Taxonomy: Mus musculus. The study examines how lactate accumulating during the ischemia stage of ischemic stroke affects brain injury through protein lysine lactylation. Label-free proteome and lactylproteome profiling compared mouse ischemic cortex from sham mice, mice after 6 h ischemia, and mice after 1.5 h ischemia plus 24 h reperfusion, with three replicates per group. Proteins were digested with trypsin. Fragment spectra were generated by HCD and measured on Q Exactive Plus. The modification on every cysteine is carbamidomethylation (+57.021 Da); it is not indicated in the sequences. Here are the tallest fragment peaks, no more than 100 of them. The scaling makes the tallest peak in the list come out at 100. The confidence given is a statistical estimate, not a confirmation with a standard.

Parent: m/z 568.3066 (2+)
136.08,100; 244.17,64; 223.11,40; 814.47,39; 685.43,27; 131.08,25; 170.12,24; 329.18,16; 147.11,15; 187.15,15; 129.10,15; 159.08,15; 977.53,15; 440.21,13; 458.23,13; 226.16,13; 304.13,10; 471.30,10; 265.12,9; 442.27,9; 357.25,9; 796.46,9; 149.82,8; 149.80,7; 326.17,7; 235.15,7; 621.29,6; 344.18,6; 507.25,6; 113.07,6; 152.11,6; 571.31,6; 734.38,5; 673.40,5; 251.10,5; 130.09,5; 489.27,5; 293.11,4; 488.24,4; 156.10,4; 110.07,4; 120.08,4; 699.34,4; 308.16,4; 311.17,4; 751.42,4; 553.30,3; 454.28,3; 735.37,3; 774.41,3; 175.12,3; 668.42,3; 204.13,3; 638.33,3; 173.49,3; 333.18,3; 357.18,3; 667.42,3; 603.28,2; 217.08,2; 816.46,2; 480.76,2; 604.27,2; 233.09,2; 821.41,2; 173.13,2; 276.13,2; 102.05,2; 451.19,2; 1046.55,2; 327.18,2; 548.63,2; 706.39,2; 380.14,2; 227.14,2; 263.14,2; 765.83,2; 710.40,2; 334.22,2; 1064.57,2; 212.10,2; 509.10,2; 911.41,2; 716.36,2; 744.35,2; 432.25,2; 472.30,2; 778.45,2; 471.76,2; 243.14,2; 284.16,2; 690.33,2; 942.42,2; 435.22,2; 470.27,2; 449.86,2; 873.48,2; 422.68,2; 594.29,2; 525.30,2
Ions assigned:
  136.08 immonium Y
  244.17 y2
  223.11 int. SY-28
  814.47 y6
  685.43 y5
  131.08 a2
  329.18 int. K[+86.0368]N
  147.11 y1
  129.10 y1-18
  159.08 b2
  977.53 y7
  440.21 int. EK[+86.0368]N-18
  458.23 int. EK[+86.0368]N
  226.16 y2-18
  304.13 b3-18
  471.30 y4
  265.12 int. YE-28
  442.27 int. K[+86.0368]NL
  357.25 y3
  796.46 y6-18
  326.17 int. EK[+86.0368]-18
  344.18 int. EK[+86.0368]
  571.31 int. EK[+86.0368]NL
  251.10 int. SY
  130.09 y1-17
  489.27 y7(2+)
  293.11 int. YE
  480.76 y7-17(2+)
  233.09 int. SY-18
  102.05 immonium E
  451.19 b4
  1046.55 y8-18
  380.14 int. SYE
  227.14 y2-17
  1064.57 y8
Hits: {"ASYEK[+86.0368]NLPK": "90%"}
Calculated monoisotopic mass: 1134.5921 Da; Precursor error: +5.8 ppm; Matched intensity: 69%; Cleavages seen: 8 of 8; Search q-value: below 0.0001; Source protein: Arf-GAP with coiled-coil, ANK repeat and PH domain-containing protein 2 (Acap2, Q6ZQK5); Protein positions: 605-613; Protein's organism: Mus musculus; Neutral mass: 1134.599 Da